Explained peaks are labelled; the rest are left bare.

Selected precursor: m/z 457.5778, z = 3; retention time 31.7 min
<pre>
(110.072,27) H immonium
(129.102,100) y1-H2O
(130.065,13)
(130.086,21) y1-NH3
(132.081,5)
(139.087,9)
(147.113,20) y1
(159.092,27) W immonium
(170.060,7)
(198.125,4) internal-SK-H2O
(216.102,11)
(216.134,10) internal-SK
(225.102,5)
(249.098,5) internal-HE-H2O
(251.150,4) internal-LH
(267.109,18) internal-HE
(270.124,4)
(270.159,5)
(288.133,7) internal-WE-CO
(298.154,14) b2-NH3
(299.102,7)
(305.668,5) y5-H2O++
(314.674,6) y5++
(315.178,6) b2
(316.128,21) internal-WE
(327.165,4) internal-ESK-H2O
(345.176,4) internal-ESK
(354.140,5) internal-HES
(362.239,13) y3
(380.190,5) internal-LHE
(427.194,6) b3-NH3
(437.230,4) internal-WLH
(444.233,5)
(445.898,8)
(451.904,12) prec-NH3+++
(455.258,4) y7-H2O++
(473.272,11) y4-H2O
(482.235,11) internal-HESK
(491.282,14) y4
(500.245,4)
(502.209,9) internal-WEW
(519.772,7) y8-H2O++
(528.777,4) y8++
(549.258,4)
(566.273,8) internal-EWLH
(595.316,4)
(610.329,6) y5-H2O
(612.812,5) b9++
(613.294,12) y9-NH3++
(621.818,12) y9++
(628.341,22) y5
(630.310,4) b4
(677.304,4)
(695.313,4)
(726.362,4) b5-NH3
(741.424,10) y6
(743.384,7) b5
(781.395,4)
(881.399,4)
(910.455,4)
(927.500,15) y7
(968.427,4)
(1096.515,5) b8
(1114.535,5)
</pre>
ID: KWEWLHESKK
Confidence: 99%
Matched intensity: 81% | Cleavages seen: 9 of 9 | Source protein: Aurora kinase A- and ninein-interacting protein (AUNIP, Q9H7T9) | Organism: Homo sapiens | Precursor neutral mass: 1369.712 Da | Residues whose order the peaks leave open: none

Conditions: This sample is of Homo sapiens origin. The protease used was trypsin. Note that fragmentation was by HCD.